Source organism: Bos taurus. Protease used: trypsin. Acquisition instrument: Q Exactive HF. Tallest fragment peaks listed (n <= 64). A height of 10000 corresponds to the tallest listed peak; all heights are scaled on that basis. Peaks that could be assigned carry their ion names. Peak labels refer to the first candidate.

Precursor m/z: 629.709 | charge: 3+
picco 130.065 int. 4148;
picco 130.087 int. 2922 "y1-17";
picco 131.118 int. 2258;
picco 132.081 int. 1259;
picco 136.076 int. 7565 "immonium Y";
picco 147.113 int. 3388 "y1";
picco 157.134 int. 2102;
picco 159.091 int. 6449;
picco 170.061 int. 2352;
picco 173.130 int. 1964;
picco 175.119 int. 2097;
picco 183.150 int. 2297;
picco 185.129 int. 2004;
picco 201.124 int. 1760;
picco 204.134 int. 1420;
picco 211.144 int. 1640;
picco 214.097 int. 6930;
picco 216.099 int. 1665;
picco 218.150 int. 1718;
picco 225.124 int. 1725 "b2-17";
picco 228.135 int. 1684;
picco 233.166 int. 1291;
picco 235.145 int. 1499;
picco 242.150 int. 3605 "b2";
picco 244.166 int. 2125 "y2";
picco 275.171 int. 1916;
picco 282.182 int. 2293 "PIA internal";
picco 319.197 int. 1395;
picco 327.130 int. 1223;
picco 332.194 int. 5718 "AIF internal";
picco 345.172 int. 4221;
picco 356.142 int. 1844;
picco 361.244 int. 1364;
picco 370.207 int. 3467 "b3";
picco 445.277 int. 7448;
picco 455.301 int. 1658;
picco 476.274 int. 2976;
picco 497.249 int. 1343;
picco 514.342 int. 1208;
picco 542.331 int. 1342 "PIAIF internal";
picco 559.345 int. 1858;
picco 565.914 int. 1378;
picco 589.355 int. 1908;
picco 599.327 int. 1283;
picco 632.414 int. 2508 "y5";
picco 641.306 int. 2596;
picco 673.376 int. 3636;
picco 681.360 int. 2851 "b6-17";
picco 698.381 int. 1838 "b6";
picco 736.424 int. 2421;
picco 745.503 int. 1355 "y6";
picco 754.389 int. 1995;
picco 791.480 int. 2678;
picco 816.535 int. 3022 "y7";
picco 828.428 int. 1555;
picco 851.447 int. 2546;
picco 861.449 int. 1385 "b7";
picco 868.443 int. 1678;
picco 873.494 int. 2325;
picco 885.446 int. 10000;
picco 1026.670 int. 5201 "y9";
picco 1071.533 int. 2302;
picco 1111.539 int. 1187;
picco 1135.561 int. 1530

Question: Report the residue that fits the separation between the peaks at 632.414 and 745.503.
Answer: It works out to 113.089, which fits leucine or isoleucine (L/I) (residue mass 113.084).

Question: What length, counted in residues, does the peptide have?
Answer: 16 amino acid residues.

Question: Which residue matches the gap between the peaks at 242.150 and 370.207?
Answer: That is a gap of 128.057, so it matches glutamine (Q) (residue mass 128.059).

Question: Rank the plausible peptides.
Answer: LQQSQLYPIAIFIKPK, 0.99